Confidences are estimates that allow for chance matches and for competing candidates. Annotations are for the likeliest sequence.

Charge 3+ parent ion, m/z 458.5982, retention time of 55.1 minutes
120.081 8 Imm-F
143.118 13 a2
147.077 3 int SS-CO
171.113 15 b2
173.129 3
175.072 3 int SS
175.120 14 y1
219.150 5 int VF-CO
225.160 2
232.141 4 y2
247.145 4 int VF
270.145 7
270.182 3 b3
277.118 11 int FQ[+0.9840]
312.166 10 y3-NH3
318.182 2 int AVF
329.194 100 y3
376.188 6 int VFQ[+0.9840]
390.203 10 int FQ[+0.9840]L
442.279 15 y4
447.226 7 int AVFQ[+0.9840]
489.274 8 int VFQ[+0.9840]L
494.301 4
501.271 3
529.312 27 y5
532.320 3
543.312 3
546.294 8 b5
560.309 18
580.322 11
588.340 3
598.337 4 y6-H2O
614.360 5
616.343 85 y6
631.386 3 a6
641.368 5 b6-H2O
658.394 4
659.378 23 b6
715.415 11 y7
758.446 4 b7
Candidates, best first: {"VAVFQ[+0.9840]LVSSLPGR": "very high, 99%"}
Formula: C63H104N16O18 | Intensity explained: 86% | Backbone bonds with an ion: 10 of 12 | Taxon: Homo sapiens | Order not shown by the fragments: V1-A2, F4-Q5

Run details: The material is from Homo sapiens. The digest was prepared with trypsin. Fragmentation = HCD.